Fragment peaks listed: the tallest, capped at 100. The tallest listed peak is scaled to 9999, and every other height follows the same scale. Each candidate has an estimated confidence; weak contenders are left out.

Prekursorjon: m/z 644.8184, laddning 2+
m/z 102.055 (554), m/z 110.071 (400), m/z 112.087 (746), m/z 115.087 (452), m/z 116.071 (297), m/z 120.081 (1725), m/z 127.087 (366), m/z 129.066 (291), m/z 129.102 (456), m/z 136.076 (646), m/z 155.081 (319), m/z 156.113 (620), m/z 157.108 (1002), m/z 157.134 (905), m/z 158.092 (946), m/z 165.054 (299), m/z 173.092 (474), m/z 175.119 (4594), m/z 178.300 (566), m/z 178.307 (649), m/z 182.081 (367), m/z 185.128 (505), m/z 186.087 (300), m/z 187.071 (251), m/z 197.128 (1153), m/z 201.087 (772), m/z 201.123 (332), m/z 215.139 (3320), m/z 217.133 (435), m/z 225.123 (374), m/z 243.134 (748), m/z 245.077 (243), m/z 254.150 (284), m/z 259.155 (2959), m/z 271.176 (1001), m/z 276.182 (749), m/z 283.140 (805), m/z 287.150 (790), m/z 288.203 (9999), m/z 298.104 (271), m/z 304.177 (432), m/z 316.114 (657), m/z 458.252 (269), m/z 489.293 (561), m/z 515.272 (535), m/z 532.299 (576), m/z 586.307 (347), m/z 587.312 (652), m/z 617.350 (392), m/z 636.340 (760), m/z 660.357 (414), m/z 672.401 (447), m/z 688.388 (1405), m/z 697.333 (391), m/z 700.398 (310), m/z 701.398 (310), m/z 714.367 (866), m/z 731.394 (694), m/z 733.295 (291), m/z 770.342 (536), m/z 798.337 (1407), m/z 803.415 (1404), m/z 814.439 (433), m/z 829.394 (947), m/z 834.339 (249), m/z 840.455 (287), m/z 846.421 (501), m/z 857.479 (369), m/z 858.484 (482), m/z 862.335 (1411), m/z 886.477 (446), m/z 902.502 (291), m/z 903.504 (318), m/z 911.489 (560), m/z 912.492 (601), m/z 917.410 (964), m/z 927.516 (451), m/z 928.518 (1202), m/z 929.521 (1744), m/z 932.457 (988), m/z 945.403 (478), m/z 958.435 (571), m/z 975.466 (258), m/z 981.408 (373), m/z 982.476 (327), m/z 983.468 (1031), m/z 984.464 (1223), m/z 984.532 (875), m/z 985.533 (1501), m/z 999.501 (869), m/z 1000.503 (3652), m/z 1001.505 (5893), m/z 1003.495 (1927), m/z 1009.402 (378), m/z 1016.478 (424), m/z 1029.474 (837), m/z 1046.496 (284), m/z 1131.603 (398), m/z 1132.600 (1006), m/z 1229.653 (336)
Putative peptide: ELAEDAQWK[Carbamyl]R (prob. 80%)
Neutral mass: 1287.622 Da
Peak identities: 102.055 is a1; 112.087 is immonium R-NH3; 157.108 is y1-H2O; 158.092 is y1-NH3; 175.119 is y1; 215.139 is a2; 225.123 is b2-H2O; 243.134 is b2; 515.272 is y3-NH3; 532.299 is y3; 660.357 is y4; 714.367 is y5-NH3; 731.394 is y5; 829.394 is y6-NH3; 846.421 is y6; 958.435 is y7-NH3; 975.466 is y7; 1029.474 is y8-NH3; 1046.496 is y8

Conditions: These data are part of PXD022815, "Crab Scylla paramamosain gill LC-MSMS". Sampled organism(s): Scylla paramamosain. enzyme=trypsin. MS/MS on Orbitrap Fusion Lumos, fragmentation by HCD.